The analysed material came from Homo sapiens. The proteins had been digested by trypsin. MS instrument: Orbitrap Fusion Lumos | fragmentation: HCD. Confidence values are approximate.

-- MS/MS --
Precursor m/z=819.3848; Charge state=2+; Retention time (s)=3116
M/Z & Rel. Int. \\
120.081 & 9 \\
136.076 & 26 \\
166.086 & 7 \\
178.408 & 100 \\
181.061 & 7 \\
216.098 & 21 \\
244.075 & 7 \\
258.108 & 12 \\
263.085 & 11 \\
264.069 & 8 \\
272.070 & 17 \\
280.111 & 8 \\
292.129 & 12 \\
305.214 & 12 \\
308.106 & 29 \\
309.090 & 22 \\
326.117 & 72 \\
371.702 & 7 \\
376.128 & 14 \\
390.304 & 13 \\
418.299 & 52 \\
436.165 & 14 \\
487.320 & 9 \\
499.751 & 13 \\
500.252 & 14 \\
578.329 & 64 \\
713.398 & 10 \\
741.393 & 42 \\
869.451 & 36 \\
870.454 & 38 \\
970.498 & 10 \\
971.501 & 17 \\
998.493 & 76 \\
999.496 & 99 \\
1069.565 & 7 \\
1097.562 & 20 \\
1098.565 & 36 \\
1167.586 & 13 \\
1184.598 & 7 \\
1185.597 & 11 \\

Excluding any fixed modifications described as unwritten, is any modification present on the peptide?
Yes. Mods: a TMTpro tag on the N-terminus, carbamidomethylation on C2 and carbamidomethylation on C9.

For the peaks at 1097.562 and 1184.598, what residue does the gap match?
The residue matching the gap of 87.036 is serine (S), residue mass 87.032.

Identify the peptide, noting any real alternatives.
(tmtpro)-IC(cam)YQEVSQC(cam)F (99%)

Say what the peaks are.
998.493,b_5
326.117,y_2
578.329,b_2
418.299,b_1
741.393,b_3
870.454,b_4+i
869.451,b_4
308.106,y_2-18
136.076,imm(Y)
216.098,int. SQ
1097.562,b_6
436.165,y_3-18
376.128,int. SQC(cam)
390.304,a_1
258.108,int. QE
292.129,int. YQ
305.214,whole tag
970.498,a_5
713.398,a_3
120.081,imm(F)
166.086,y_1
1184.598,b_7
1069.565,a_6

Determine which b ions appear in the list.
b1, b2, b3, b4, b5, b6 and b7.

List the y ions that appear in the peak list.
y1 and y2.